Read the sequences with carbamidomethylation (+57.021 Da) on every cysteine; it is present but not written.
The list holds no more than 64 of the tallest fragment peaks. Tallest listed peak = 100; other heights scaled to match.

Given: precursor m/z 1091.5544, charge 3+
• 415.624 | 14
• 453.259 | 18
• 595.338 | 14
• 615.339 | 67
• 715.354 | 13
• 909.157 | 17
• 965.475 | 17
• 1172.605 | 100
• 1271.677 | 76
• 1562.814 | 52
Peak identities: 615.339 y5+; 1172.605 y10+; 1271.677 y11+ +V; 1562.814 y13+ +QY
Best match: ELVDDLAM[Oxidation]QAVANPQVQYVSIEDIPEEIK - low

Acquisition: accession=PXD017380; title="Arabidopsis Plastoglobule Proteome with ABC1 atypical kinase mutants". Organism(s): Arabidopsis thaliana. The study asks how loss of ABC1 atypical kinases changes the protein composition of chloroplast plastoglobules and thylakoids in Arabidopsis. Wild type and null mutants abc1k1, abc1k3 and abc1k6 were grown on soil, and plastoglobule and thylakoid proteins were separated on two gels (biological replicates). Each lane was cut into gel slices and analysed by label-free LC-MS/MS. Experimental condition: strain: Col-0; time: 2.5 weeks growth; medium: soil, 16 hour photoperiod. enzyme=trypsin. Instrument = Q Exactive.